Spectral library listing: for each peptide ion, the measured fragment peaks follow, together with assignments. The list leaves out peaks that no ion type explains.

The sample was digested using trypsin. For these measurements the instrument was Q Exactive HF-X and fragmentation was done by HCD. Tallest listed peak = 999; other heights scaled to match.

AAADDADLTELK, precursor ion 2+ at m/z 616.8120
<peaks>
115.088/740 a2
129.104/226 y1-H2O
130.088/101 y1-NH3
143.083/999 b2
147.115/243 y1
214.122/176 b3
258.111/70 int. AAD
260.200/160 y2
300.160/336 int. ADL
302.102/187 int. ADD
329.146/222 b4
371.235/69 y3-H2O
373.141/67 int. AADD
389.245/79 y3
490.294/179 y4
718.409/261 y6
789.444/276 y7
904.473/339 y8
1019.502/439 y9
1090.541/460 y10
</peaks>
Confidence: 0.99

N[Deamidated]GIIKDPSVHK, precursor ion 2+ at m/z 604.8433
<peaks>
110.073/822 H immonium
129.104/652 y1-H2O
130.088/207 y1-NH3
147.114/517 y1
258.151/203 a3
266.165/200 y2-H2O
284.175/379 y2
286.143/556 b3
399.230/162 b4
531.788/144 b10(2+)
567.332/999 y5
596.328/390 prec-NH3(2+)
642.357/584 b6
682.355/258 y6
810.457/341 y7
923.540/179 y8
</peaks>
Confidence: 0.95

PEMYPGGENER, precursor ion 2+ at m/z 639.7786
<peaks>
104.055/170 M immonium
136.077/31 Y immonium
175.121/47 y1
199.110/229 a2
227.105/626 b2
301.117/35 int. GEN
358.147/440 b3
379.680/88 y7(2+)
493.217/157 a4
521.214/84 b4
661.297/75 y6
758.352/999 y7
921.416/216 y8
1052.461/266 y9
1181.499/88 y10
</peaks>
Confidence: 0.99